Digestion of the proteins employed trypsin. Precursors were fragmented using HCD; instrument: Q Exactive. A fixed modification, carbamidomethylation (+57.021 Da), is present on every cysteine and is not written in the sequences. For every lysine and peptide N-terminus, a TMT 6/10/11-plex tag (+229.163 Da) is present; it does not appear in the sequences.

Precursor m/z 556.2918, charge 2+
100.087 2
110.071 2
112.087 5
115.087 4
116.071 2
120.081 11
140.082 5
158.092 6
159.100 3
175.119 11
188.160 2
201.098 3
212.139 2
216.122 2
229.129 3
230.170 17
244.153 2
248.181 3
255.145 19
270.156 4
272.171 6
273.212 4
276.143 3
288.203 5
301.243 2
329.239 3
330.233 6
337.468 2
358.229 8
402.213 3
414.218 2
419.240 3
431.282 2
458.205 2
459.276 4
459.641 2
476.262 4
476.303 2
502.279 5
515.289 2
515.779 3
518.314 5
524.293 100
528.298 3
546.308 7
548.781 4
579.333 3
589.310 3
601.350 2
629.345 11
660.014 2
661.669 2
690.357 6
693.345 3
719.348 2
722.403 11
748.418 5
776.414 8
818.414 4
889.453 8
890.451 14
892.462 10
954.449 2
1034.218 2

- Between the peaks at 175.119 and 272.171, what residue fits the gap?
  A difference of 97.052 is observed; it matches proline (P), residue mass 97.053.

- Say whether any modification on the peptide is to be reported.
  The answer is yes: oxidation on M4.

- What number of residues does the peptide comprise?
  Number of residues: 7.

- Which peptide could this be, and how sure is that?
  1. QTSM[Oxidation]FPR (firm, 99%)

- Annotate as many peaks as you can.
  imm(R-NH3) = 112.087, imm(F) = 120.081, y1-NH3 = 158.092, y1 = 175.119, whole tag = 230.170, y2-NH3 = 255.145, y2 = 272.171, a1 = 330.233, b1 = 358.229, y3-NH3 = 402.213, y3 = 419.240, a2 = 431.282, b2 = 459.276, y4-CH4SO = 502.279, a3 = 518.314, parent-CH4SO++ = 524.293, b3-H2O = 528.298, b3 = 546.308, y5-CH4SO = 589.310, b4-CH4SO = 629.345, y6-CH4SO = 690.357, b4 = 693.345, b5-CH4SO = 776.414

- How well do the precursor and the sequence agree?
  By calculation the m/z is 556.2920, which means an error of -0.4 ppm.

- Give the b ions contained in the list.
  b1, b2, b3 and b4.

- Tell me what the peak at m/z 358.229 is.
  The peak at m/z 358.229 is the ion b1, which here means the first residue (Q), charge 1+.

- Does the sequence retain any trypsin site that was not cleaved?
  Count: 0.